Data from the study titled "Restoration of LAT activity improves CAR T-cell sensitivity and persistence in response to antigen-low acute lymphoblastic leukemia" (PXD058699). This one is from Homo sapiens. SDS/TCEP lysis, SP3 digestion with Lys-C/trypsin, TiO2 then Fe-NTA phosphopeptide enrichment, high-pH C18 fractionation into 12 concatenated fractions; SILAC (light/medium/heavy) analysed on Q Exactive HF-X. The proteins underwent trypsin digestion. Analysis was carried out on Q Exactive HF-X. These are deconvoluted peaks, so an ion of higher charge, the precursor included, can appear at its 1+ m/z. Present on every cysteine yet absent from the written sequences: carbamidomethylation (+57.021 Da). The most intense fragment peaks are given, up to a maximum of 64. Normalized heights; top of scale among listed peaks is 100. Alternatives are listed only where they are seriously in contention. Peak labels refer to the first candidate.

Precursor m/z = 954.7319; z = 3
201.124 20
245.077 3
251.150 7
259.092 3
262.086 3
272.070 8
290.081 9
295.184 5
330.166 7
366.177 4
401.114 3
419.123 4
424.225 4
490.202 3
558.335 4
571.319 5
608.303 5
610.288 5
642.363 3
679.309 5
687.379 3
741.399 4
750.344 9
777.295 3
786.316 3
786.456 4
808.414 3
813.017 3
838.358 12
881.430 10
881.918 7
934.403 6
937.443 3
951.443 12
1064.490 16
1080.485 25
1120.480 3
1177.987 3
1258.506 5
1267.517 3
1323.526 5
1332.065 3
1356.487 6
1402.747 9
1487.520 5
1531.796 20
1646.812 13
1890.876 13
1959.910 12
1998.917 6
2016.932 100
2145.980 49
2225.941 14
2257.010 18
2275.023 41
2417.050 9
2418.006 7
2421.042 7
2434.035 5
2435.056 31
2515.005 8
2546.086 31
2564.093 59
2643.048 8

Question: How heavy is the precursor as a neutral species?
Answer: 2861.174 Da, obtained as 3 × (m/z − 1.00728).

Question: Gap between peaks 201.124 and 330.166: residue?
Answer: Observed 129.042, residue mass 129.043, matched to glutamate (E).

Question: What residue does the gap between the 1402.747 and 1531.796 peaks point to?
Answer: The distance between the peaks is 129.049, which fits the residue mass of glutamate (E), 129.043.

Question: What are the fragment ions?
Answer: 558.335 -> y5 | 687.379 -> y6 | 786.456 -> y7 | 1402.747 -> y12 | 1531.796 -> y13 | 1646.812 -> y14 | 881.430 -> y15^2 | 1890.876 -> y16 | 201.124 -> b2 | 330.166 -> b3 | 490.202 -> b4 | 937.443 -> y16-NH3^2 | 1959.910 -> y17-H3PO4 | 2016.932 -> y18-H3PO4 | 2145.980 -> y19-H3PO4 | 2225.941 -> y19-H2O | 2275.023 -> y20-H3PO4 | 1177.987 -> y20-H2O^2 | 2435.056 -> y21-H3PO4 | 2515.005 -> y21-H2O | 1258.506 -> y21-NH3^2 | 2564.093 -> y22-H3PO4 | 1332.065 -> y23-H3PO4^2 | 245.077 -> internal ED | 259.092 -> internal EE | 262.086 -> internal EC-CO | 272.070 -> internal EC-H2O | 290.081 -> internal EC | 401.114 -> internal ECE-H2O | 419.123 -> internal ECE

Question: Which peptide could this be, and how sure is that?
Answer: TVECEEGS(+79.97)EDDESLREMVELAAQR
Confidence in the match: 99%

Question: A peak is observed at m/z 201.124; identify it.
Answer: Peak m/z 201.124 -> b2: the first 2 residues (TV), charge 1+.

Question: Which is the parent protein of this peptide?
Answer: Cleavage and polyadenylation specificity factor subunit 3 (CPSF3, Q9UKF6), residues 652 to 675.